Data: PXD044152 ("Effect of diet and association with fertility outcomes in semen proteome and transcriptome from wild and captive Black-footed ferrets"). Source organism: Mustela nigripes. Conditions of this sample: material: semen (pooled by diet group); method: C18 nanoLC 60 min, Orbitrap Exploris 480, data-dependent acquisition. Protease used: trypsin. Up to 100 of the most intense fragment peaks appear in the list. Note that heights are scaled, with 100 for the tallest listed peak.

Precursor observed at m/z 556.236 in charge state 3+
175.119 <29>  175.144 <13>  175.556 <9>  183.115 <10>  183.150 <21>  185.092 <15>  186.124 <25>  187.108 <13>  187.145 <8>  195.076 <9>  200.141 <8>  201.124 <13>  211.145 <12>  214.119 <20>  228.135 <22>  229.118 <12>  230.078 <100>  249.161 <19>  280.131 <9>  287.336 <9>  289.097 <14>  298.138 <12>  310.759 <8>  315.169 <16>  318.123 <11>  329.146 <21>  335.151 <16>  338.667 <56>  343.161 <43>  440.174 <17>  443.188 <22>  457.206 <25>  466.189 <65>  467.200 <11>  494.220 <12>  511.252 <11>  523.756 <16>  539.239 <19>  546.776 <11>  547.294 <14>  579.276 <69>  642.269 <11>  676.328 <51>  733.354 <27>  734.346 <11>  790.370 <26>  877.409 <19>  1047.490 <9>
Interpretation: IDTC(+57.02)QGDSGGPLMC(+57.02)R
Posterior probability: 0.99
PTMs: carbamidomethylation on C4 and carbamidomethylation on C14 | Calculated mass: 1665.6909 Da | Explained intensity: 39% | Bond coverage: 9 of 14 | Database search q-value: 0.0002 | Observed mass: 1665.686 Da | Stretches of unproven order: I1-D2, T3-D7
Annotated peaks:
mz,ion
579.28,y4
466.19,y3
338.67,y5^2+
676.33,y5
175.12,y1
733.35,y6
790.37,y7
877.41,y8
335.15,y2
201.12,a2
229.12,b2
318.12,y2-17